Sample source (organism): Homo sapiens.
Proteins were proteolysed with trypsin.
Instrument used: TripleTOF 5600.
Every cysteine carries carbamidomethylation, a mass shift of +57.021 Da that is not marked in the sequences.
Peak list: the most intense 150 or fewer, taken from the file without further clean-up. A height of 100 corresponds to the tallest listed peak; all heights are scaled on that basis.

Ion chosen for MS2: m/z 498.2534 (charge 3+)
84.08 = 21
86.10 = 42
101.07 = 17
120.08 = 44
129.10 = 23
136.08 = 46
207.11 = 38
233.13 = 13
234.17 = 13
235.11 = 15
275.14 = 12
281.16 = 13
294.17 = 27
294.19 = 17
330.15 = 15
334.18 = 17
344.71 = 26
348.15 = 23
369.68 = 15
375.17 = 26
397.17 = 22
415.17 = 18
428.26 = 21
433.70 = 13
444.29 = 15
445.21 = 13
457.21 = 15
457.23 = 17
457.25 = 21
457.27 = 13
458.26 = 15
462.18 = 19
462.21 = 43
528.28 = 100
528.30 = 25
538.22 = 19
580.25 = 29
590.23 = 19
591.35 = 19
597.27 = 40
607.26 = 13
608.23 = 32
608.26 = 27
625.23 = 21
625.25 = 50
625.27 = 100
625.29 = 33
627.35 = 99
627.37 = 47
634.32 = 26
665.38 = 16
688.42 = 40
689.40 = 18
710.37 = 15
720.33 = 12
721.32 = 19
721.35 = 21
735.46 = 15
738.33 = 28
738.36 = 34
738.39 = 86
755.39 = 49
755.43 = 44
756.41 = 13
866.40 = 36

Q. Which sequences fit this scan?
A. SPYNYLQVAYFK
How sure: 98%

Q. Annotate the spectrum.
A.
84.08,immonium K-NH3
86.10,immonium L/I
101.07,immonium Q
120.08,immonium F
129.10,y1-H2O
136.08,immonium Y
330.15,b3-H2O
348.15,b3
375.17,PYN internal
457.25,y3
462.21,b4
528.28,y4
597.27,a5
607.26,b5-H2O
608.23,b5-NH3
625.27,b5
627.35,y5
720.33,b6-H2O
721.32,b6-NH3
738.36,b6
738.39,y6-NH3
866.40,b7

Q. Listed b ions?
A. b3, b4, b5, b6 and b7.

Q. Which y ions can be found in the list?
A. y3, y4 and y5.

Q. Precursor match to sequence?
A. Compared with the calculated m/z (498.2539), the error amounts to -1.0 ppm.

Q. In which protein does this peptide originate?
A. Prolyl 3-hydroxylase 1 (P3H1, Q32P28), residues 144 to 155.